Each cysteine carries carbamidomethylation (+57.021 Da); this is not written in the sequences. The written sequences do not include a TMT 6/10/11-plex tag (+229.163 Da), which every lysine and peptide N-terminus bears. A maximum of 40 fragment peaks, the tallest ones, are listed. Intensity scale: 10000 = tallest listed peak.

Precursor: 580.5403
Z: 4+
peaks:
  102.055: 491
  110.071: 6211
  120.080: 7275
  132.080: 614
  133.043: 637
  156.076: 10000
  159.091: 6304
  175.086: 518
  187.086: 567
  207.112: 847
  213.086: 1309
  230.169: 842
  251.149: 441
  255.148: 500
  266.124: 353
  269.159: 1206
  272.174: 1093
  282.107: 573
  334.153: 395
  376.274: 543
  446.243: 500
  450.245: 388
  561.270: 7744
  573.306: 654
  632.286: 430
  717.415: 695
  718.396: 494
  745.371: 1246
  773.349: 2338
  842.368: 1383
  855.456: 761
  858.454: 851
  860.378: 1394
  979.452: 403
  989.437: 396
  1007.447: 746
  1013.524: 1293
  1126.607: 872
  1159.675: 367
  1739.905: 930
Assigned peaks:
E immonium: 102.055
H immonium: 110.071
F immonium: 120.080
y1: 156.076
W immonium: 159.091
int DP: 213.086
cleaved tag: 230.169
y2-H2O: 251.149
int HQ: 266.124
y2: 269.159
int FW: 334.153
b2: 446.243
int HQAL: 450.245
b3: 561.270
y6: 718.396
b5: 773.349
b6-H2O: 842.368
y7: 855.456
b6: 860.378
a7: 979.452
b7-H2O: 989.437
b7: 1007.447
y9: 1013.524
y10: 1126.607
Possible peptides:
- ESDPDSFWIGTHHQALIH - 99%
PTMs: only the fixed ones
Explained intensity: 83%
Bond coverage: 11 of 17
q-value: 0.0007
From protein: Peptidase S54 rhomboid domain-containing protein (NEMVEDRAFT_v1g228143, A7RJJ9)
Neutral mass: 2318.132 Da
Cleavage: one end was not made by the enzyme
Residues the ladder does not order: E1-S2, P4-D5, G10-T11, H13-L16

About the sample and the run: The sample was obtained from Nematostella vectensis. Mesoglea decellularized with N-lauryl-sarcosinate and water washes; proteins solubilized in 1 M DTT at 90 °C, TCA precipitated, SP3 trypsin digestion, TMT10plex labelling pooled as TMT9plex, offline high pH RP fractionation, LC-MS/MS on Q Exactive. The sample: material: decellularized mesoglea (extracellular matrix). Cleavage enzyme: trypsin. Measurements were performed with Q Exactive as the instrument.